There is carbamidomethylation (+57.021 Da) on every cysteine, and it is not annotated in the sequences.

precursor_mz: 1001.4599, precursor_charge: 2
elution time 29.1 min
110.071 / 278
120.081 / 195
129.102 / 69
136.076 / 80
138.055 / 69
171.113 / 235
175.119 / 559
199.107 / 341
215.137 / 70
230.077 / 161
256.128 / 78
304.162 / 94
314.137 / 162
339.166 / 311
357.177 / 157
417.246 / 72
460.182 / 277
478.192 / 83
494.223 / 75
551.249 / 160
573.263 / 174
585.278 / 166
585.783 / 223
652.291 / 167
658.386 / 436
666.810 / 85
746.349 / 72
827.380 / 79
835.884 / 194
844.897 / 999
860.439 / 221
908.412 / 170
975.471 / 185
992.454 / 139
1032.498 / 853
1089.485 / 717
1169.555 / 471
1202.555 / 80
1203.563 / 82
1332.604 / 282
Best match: [Acetyl]-GIDPTGSYHGDSDLQLER 0.99
Modified residues: acetylation on the N-terminus; Chemical formula: C84H128N24O33; Calculated mass: 2000.9076 Da; Bonds covered: 9 of 17; Measured neutral mass: 2000.905 Da; Order taken from the database: G1-S7, S12-D13, L14-Q15
Ion assignments: 110.071 (H immonium), 136.076 (Y immonium), 171.113 (internal PT-CO), 175.119 (y1), 199.107 (internal PT), 256.128 (internal PTG), 304.162 (y2), 314.137 (internal DPT), 357.177 (internal DLQ), 417.246 (y3), 585.278 (y10^2), 585.783 (y10^2 isotope), 652.291 (b7-H2O), 658.386 (y5), 666.810 (y11^2), 860.439 (y7), 975.471 (y8), 992.454 (precursor-H2O^2), 1032.498 (y9), 1169.555 (y10), 1332.604 (y11)

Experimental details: Organism: Homo sapiens. Spectra were acquired by HCD fragmentation.